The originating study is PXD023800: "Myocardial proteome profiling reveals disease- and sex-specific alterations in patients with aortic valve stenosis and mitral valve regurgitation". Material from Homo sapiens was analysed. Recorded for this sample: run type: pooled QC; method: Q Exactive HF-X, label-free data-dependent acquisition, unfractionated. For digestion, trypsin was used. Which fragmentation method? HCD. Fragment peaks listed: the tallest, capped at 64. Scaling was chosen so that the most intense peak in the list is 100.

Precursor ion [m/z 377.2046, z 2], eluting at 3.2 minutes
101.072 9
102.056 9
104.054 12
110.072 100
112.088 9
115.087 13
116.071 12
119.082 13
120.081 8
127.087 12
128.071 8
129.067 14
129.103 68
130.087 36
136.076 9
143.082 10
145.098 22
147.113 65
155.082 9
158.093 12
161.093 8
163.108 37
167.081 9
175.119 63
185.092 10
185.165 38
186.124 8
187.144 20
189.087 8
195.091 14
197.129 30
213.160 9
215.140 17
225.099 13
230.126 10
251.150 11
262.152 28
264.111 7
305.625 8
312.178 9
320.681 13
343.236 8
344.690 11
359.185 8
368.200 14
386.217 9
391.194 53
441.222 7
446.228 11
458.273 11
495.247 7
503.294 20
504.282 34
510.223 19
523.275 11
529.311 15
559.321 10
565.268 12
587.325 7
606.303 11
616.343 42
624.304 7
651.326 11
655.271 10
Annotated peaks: y1 +R 175.119, y5 559.321, y6 +G 616.343, b2 +HG 195.091, y1-NH3 158.093, b3-H2O 264.111, precursor-H2O(2+) 368.200, immonium H 110.072, immonium R-NH3 112.088
Potential peptides:
- HGSPSLR	moderate
- HSPGLSR	very low
Neutral mass: 752.395 Da